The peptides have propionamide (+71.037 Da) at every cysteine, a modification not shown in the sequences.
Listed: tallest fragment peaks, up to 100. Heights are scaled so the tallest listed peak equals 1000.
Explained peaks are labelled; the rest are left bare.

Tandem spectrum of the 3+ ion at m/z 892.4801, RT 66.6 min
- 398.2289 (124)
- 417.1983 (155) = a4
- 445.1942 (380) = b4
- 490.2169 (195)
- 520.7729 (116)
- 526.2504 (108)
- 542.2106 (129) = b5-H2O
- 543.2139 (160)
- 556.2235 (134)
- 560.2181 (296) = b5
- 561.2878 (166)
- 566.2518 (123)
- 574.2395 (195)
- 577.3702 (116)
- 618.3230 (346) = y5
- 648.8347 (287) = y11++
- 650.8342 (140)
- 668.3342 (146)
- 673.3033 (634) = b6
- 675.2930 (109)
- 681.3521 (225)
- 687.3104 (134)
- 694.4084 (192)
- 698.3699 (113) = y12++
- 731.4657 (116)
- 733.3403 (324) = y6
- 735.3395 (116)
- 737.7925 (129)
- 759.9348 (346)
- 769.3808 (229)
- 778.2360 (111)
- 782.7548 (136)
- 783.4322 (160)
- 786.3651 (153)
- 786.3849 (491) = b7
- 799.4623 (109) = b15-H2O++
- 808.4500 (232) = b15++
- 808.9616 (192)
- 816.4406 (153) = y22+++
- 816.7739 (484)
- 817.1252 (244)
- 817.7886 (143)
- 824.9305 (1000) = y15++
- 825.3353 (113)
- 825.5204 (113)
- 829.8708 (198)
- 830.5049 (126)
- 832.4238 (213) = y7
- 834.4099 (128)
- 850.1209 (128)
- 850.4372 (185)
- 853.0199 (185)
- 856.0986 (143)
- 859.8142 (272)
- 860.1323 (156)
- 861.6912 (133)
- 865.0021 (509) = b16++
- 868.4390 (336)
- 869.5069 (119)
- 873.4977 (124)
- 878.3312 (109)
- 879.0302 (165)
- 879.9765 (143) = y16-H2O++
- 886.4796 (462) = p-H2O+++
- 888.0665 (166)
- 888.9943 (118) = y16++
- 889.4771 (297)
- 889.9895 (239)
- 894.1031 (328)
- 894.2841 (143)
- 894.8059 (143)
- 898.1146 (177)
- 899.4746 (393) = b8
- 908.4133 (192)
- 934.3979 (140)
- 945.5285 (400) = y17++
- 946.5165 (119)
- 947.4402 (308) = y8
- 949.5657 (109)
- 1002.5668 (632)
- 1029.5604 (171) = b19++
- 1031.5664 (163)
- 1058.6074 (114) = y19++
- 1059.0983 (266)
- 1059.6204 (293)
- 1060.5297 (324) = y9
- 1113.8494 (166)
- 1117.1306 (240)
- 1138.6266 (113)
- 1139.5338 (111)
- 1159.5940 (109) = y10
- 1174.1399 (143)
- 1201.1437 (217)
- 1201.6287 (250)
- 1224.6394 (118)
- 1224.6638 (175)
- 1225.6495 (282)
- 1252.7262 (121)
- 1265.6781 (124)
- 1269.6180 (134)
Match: VETDDLILKPGVVHVIDVDRGEEK (99%)
Calculated mass: 2674.4178 Da
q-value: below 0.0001
Source protein: Aquaporin-4 (AQP4, P55087)
Organism: Homo sapiens
Precursor neutral mass: 2674.418 Da
Cleavage: one end was not made by the enzyme

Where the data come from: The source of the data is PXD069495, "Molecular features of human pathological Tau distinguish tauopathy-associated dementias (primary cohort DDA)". The specimen is from Homo sapiens. Sample details: material: cerebral cortex; clinical group: chronic traumatic encephalopathy; extract: sarkosyl-insoluble fraction. The sample was digested using trypsin. Acquired on timsTOF Pro.